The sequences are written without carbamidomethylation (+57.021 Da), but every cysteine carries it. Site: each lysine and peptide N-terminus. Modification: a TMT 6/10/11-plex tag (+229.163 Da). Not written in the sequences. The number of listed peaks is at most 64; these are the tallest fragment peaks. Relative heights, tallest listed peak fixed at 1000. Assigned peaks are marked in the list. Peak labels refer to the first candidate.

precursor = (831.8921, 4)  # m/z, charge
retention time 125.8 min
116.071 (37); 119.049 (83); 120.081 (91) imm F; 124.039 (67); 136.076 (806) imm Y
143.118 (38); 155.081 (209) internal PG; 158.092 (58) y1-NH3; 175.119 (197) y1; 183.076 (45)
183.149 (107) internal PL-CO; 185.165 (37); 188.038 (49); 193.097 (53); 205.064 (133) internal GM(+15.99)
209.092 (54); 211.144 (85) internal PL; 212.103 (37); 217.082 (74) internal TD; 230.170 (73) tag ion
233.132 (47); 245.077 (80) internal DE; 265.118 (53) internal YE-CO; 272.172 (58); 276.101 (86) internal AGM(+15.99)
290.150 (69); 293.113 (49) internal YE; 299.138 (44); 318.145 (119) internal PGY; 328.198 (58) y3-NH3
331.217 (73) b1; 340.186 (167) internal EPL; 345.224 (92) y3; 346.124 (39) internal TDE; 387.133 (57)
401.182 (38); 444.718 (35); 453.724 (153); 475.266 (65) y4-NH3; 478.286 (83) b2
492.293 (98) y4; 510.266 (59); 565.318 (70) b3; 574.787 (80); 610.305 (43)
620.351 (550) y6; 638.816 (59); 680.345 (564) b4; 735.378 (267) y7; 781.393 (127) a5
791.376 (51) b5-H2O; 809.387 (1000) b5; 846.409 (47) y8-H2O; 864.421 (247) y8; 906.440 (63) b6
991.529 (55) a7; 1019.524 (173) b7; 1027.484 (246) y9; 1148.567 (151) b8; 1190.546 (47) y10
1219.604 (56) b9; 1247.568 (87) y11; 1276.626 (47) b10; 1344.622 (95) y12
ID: TFSDEPLEAGM(+15.99)IVTDEPGYYEDGAFGIR
Chance of being right: 99%
Not ruled out: none found
Chemical formula: C145[13C]4H219N32[15N]O51S
Theoretical neutral mass: 3323.5383 Da
Bond coverage: 20 of 27
Protein's organism: Homo sapiens

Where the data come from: Taxon: Homo sapiens. Sample details: run type: fraction series; material: cells; fraction: 2. Digestion protease: trypsin. The peptide ions were fragmented by HCD; the mass spectrometer was Q Exactive HF.